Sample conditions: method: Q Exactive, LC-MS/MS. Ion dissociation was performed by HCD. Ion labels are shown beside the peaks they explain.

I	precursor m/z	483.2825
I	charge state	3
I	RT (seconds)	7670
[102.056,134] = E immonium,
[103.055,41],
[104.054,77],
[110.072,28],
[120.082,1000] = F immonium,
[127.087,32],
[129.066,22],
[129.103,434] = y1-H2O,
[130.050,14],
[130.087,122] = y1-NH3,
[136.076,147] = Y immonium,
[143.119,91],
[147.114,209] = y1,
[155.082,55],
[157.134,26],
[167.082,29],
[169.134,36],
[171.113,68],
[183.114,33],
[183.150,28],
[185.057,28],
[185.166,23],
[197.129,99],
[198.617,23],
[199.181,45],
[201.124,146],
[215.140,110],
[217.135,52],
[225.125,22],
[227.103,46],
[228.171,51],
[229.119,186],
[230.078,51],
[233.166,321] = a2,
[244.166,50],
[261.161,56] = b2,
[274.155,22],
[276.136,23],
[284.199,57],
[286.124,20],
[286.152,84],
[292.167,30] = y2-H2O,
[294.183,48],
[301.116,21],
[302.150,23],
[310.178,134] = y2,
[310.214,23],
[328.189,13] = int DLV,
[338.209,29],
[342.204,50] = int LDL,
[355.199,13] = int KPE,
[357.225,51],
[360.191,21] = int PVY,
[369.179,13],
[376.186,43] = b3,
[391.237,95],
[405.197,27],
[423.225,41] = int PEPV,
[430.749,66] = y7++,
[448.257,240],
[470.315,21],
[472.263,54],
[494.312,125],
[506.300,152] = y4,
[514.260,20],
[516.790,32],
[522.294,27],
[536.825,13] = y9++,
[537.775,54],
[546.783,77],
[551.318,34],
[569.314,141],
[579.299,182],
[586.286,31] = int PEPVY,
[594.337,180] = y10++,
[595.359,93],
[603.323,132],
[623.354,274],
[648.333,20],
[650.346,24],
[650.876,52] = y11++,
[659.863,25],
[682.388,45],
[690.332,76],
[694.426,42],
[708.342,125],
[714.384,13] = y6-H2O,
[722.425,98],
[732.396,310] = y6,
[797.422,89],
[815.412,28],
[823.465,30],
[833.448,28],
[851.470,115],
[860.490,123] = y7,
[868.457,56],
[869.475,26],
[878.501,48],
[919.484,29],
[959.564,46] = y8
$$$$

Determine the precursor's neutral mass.
It is 1446.826 Da, since (m/z − 1.00728) × 3 gives that value.

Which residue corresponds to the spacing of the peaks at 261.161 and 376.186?
A gap of 115.025 fits aspartate (D), residue mass 115.027.

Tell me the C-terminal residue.
It is lysine (K).

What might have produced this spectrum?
{"FLDLVKPEPVYK": "99%"}
Apparently also in the isolation window: ELIREVEMGPFK (3+), giving y2 294.183, y3 391.237, y4 448.257, y5 579.299, y6 708.342, b7 869.475